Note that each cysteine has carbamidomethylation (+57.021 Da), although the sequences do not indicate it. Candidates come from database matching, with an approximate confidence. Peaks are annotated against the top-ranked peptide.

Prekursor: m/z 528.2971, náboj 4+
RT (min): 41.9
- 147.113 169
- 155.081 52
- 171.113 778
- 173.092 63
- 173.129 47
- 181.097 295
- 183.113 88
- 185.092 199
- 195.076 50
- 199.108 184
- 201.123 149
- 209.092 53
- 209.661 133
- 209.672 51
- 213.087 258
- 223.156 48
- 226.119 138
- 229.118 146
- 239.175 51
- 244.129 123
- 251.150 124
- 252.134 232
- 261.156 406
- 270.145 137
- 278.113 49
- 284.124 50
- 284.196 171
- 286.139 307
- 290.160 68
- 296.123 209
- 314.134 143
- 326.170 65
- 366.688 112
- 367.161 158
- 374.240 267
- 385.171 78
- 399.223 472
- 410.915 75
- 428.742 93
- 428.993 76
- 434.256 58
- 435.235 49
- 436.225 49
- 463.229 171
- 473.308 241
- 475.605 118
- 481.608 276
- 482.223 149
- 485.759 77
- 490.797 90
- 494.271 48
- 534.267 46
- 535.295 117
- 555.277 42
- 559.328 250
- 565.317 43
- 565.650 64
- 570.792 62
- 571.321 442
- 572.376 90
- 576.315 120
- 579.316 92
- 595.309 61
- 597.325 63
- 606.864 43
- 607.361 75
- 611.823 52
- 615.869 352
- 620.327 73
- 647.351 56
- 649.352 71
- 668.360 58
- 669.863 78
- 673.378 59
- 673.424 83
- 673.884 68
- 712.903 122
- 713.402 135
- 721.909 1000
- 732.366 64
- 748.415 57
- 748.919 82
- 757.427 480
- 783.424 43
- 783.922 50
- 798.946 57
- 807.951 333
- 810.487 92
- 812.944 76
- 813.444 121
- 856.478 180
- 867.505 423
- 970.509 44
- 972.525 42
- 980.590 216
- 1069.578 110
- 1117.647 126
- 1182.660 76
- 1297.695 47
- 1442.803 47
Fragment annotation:
147.113 y1
155.081 TA-H2O internal
171.113 b2
173.092 TA internal
173.129 TV-CO internal
181.097 PT-H2O internal
183.113 TV-H2O internal
185.092 DP-CO internal
199.108 PT internal
201.123 TV internal
213.087 DP internal
223.156 IH-CO internal
229.118 LD internal
244.129 y2-NH3
251.150 IH internal
252.134 PTA-H2O internal
261.156 y2
270.145 PTA internal
284.124 APD internal
284.196 b3
286.139 GLD internal
296.123 DPT-H2O internal
314.134 DPT internal
326.170 LDP internal
374.240 y3
385.171 DPTA internal
399.223 b4
410.915 y11(3+)
434.256 y8(2+)
463.229 PDIH internal
473.308 y4
481.608 y13(3+)
482.223 PTAPD internal
490.797 y9(2+)
559.328 y10(2+)
571.321 y16(3+)
572.376 y5
576.315 PDIHI internal
579.316 b6-H2O
595.309 PTAPDI internal
597.325 b6
606.864 y11-H2O(2+)
607.361 y11-NH3(2+)
615.869 y11(2+)
668.360 b7
673.378 y12(2+)
673.424 y6
673.884 y12(2+) iso1
712.903 y13-H2O(2+)
713.402 y13-NH3(2+)
721.909 y13(2+)
748.919 y14-NH3(2+)
757.427 y14(2+)
798.946 y15-H2O(2+)
807.951 y15(2+)
810.487 y7
856.478 y16(2+)
867.505 y8
980.590 y9
1117.647 y10
1442.803 y13
Candidate sequences:
- LGLDPTAPDIHIGHTVVLNK (99%)
Mods: none
Formula: C95H156N26O28
Monoisotopic mass: 2109.1582 Da
Mass error: +0.5 ppm
Share of listed intensity explained: 80%
Backbone bonds with an ion: 18 of 19
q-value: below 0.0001
Protein: Tyrosine--tRNA ligase (tyrS, Q0KED1)
Species: Cupriavidus necator
Neutral mass: 2109.159 Da

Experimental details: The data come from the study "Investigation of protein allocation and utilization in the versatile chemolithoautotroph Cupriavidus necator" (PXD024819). Source organism: Cupriavidus necator H16. Recorded for this sample: strain: H16 (DSM 428); genome: GCA_000009285.2; material: whole cells; setting: chemostat steady state; medium: minimal medium, ammonium limitation (fructose carbon source); dilution rate: 0.20 per hour. Enzymatic digestion was performed using trypsin. Instrument: Q Exactive HF; fragmentation: HCD.